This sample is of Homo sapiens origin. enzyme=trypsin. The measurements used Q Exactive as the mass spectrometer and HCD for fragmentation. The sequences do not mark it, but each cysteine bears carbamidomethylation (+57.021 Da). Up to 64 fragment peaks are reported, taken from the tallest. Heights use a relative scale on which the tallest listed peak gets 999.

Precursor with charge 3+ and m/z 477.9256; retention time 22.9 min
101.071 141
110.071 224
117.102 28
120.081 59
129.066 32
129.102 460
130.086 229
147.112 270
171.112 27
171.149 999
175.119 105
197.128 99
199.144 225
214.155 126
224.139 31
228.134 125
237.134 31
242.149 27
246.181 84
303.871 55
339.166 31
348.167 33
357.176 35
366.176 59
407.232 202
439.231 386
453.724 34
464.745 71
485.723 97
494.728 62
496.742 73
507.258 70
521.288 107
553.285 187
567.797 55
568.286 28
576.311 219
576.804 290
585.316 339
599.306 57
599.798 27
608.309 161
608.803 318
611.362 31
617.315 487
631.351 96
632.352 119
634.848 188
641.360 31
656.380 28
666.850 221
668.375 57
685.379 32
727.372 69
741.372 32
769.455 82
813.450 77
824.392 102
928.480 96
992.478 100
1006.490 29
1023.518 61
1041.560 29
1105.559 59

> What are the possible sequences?
VVQLDVRDNM[+15.9949]VK
Match confidence: 0.99

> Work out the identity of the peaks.
101.07 (immonium Q), 129.10 (y1-H2O), 130.09 (y1-NH3), 147.11 (y1), 171.15 (a2), 199.14 (b2), 214.16 (int QL-CO), 228.13 (int VQ), 242.15 (int QL), 246.18 (y2), 357.18 (int QLD), 407.23 (y7-CH4SO++), 439.23 (y7++), 464.75 (y8-CH4SO++), 496.74 (y8++), 507.26 (y4), 521.29 (y9-CH4SO++), 553.29 (y9++), 585.32 (y10-CH4SO++), 608.31 (y10-H2O++), 608.80 (y10-NH3++), 617.32 (y10++), 634.85 (y11-CH4SO++), 666.85 (y11++), 928.48 (y8-CH4SO), 992.48 (y8), 1041.56 (y9-CH4SO), 1105.56 (y9)

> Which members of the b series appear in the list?
b2.

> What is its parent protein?
Apoptosis-inducing factor 1, mitochondrial (AIFM1, O95831), residues 233 to 244.

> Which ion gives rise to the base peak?
m/z 171.149 = a2; the first 2 residues (VV), charge 1+, minus CO.